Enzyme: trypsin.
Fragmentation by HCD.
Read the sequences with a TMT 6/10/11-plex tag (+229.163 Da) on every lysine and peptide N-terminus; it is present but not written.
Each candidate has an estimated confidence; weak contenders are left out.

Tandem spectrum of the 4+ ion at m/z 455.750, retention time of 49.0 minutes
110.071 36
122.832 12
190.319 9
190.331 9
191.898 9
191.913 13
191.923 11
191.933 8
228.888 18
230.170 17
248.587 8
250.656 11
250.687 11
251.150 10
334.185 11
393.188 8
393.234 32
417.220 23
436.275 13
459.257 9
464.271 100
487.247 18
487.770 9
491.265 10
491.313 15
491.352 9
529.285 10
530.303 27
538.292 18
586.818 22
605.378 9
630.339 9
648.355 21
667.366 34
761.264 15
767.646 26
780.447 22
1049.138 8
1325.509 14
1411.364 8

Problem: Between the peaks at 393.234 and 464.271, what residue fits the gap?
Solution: Here the gap is 71.037, a match for alanine (A) with its residue mass of 71.037.

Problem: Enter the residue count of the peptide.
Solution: The peptide is 15 residues long.

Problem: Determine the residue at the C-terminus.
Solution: That is arginine (R).

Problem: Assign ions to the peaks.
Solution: 417.22: y4; 530.30: y5; 667.37: y6; 334.19: y6²⁺; 780.45: y7; 459.26: y8²⁺; 487.77: y9²⁺; 538.29: y10²⁺; 586.82: y11²⁺; 630.34: y12²⁺; 393.23: b1; 464.27: b2; 648.36: b4; 529.29: y10-H2O²⁺; 436.28: a2; 251.15: internal HL; 393.19: internal PTGH; 110.07: immonium H; 230.17: whole tag

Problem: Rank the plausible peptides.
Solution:
1. YAPSPTGHLHIGNAR	very high, 99%

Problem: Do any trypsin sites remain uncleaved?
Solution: Missed cleavages: none.